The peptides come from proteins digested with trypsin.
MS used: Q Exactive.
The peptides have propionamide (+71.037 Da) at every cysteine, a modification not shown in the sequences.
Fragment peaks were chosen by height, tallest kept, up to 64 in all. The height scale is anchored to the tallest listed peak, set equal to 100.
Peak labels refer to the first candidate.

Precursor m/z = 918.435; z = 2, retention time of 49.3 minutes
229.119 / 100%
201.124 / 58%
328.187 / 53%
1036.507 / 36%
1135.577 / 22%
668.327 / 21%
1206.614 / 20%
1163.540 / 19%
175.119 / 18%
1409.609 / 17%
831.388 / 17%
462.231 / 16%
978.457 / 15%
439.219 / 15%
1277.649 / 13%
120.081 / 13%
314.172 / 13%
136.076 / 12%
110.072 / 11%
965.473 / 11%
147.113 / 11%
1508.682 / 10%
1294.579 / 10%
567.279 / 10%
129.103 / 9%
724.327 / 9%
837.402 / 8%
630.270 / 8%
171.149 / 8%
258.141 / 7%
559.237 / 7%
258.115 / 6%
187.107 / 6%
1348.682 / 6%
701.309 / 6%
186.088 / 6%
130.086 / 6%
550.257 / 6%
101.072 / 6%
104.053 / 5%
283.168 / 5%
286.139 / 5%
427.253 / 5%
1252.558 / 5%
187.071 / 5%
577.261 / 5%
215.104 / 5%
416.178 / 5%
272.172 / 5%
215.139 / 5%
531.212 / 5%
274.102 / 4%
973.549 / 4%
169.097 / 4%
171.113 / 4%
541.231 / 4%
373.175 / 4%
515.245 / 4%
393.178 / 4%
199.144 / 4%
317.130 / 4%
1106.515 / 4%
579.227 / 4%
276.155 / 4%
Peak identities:
| m/z | ion |
|---|---|
| 147.113 | y1+ +K |
| 276.155 | y2+ +E |
| 439.219 | y3+ +Y |
| 567.279 | y4+ +Q |
| 668.327 | y5+ +T |
| 831.388 | y6+ +Y |
| 978.457 | y7+ +F |
| 1106.515 | y8+ +Q |
| 1163.540 | y9+ +G |
| 1294.579 | y10+ +M |
| 1409.609 | y11+ +D |
| 1508.682 | y12+ +V |
| 229.119 | b2+ +DL |
| 328.187 | b3+ +V |
| 427.253 | b4+ +V |
| 129.103 | y1-H2O+ |
| 130.086 | y1-NH3+ |
| 550.257 | y4-NH3+ |
| 1252.558 | b11-NH3+ |
| 201.124 | a2+ |
| 171.149 | int. VV-CO |
| 186.088 | int. GQ |
| 187.107 | int. VD-CO |
| 199.144 | int. VV |
| 215.104 | int. VD |
| 314.172 | int. VVD |
| 317.130 | int. MGQ |
| 393.178 | int. YTQ |
| 101.072 | immonium Q |
| 104.053 | immonium M |
| 120.081 | immonium F |
| 136.076 | immonium Y |
ID: DLVVDMGQFYTQYEK, 99%
Formula: C83H122N18O27S; Explained intensity: 63%; Cleavages seen: 13 of 14; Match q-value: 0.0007; Order not fixed by the main ion series: D1-L2